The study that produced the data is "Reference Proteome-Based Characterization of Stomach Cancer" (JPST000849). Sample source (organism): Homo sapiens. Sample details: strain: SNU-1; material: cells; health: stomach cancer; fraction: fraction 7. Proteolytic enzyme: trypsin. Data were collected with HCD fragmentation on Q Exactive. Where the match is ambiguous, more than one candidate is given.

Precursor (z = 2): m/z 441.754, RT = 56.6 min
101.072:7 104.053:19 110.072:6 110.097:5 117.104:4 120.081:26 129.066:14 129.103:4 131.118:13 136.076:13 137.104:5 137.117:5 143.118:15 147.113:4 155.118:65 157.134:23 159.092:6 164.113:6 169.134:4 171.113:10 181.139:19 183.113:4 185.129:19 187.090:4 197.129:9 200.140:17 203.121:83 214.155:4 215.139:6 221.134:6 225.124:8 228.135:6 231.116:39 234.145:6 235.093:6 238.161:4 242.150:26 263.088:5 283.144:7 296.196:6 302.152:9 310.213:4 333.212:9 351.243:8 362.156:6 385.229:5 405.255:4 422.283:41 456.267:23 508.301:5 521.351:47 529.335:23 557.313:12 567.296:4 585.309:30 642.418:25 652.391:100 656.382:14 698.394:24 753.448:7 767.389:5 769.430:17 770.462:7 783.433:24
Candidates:
* VMMVALGR(+6), 99%
Modifications: a heavy SILAC label on R8 | Backbone bonds with an ion: 7 of 7 | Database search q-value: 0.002 | From protein: mRNA turnover protein 4 homolog (MRTO4, Q9UKD2) | Position in protein: 72-79 | Protein's organism: Homo sapiens | Neutral mass: 881.493 Da
Peak labels:
181.139	y1 +R(+6)
238.161	y2 +G
351.243	y3 +L
422.283	y4 +A
521.351	y5 +V
652.391	y6 +M
783.433	y7 +M
231.116	b2 +VM
362.156	b3 +M
164.113	y1-17
221.134	y2-17
405.255	y4-17
203.121	a2
143.118	int(VA-28)
157.134	int(AL-28)
171.113	int(VA)
185.129	int(AL)
235.093	int(MM-28)
242.150	int(ALG)
263.088	int(MM)
302.152	int(MVA)
104.053	imm(M)